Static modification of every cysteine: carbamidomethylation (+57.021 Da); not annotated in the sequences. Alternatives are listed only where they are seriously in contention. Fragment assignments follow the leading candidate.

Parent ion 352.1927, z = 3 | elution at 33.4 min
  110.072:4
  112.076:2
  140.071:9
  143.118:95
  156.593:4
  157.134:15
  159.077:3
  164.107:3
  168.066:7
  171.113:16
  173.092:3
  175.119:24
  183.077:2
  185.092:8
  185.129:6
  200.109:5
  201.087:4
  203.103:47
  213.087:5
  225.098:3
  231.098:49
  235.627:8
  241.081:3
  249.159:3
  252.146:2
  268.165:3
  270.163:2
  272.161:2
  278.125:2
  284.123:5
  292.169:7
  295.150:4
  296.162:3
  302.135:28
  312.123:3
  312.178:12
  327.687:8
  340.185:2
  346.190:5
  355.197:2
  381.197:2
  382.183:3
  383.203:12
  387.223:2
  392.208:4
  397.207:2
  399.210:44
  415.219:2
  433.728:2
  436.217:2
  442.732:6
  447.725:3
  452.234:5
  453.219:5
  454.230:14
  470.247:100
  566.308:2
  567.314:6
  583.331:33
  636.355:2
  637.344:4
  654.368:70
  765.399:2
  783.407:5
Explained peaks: 175.119 = y1, 312.178 = y2, 156.593 = y2++, 399.210 = y3, 200.109 = y3++, 470.247 = y4, 235.627 = y4++, 583.331 = y5, 292.169 = y5++, 654.368 = y6, 327.687 = y6++, 783.407 = y7, 392.208 = y7++, 442.732 = y8++, 171.113 = b2, 272.161 = b3, 295.150 = y2-NH3, 381.197 = y3-H2O, 382.183 = y3-NH3, 452.234 = y4-H2O, 453.219 = y4-NH3, 566.308 = y5-NH3, 636.355 = y6-H2O, 637.344 = y6-NH3, 765.399 = y7-H2O, 383.203 = y7-H2O++, 433.728 = y8-H2O++, 454.230 = b5-H2O, 567.314 = b6-H2O, 143.118 = a2, 346.190 = parent-H2O+++, 157.134 = internal AI-CO, 159.077 = internal AS, 173.092 = internal EA-CO, 183.077 = internal EA-H2O, 185.129 = internal AI, 201.087 = internal EA, 203.103 = internal TE-CO, 213.087 = internal TE-H2O, 225.098 = internal SH, 231.098 = internal TE, 284.123 = internal TEA-H2O, 302.135 = internal TEA, 415.219 = internal LTEA, 110.072 = imm(H)
Plausible peptides:
- GLTEAIASHR	firm, 99%
PTMs: none; Calculated mass: 1053.5567 Da; Error: -0.4 ppm; Matched intensity: 92%; Backbone bonds with an ion: 8 of 9; Species: Homo sapiens; Residues whose order the peaks leave open: G1-L2

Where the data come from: The sample was prepared from Homo sapiens. The technique used to fragment the peptides was HCD.